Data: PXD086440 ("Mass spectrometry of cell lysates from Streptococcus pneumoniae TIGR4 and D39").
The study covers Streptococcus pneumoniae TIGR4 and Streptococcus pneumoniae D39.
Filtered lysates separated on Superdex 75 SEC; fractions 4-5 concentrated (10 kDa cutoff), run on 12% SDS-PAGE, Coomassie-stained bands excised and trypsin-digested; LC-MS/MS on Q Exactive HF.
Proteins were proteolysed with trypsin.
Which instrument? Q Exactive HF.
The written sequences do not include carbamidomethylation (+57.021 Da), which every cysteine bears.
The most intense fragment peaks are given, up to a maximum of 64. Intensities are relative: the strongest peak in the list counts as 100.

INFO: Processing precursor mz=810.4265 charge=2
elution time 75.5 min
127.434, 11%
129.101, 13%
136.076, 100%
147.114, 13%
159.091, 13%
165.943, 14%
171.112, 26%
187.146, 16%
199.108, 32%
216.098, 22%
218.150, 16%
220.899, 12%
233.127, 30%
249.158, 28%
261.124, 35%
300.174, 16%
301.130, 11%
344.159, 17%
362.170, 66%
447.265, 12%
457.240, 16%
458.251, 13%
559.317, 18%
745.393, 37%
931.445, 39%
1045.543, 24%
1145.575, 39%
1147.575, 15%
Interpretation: TPYITIADWNQVAK
Match confidence: 0.99
Modifications: none
Formula: C75H114N18O22
Precursor error: +1.8 ppm
Backbone bonds with an ion: 8 of 13
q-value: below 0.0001
Organism: Streptococcus pneumoniae
Order taken from the database: T1-P2, T5-I6, A7-D8, N10-V12
Annotated peaks:
- imm Y, 136.08
- b(3), 362.17
- y(10), 1145.58
- y(8), 931.45
- y(6), 745.39
- int PY, 261.12
- b(2), 199.11
- int PY-CO, 233.13
- a(2), 171.11
- y(5), 559.32
- b(3)-H2O, 344.16
- y(2), 218.15
- b(4)-H2O, 457.24
- imm W, 159.09
- y(1)-H2O, 129.10
- y(1), 147.11
- int WN, 301.13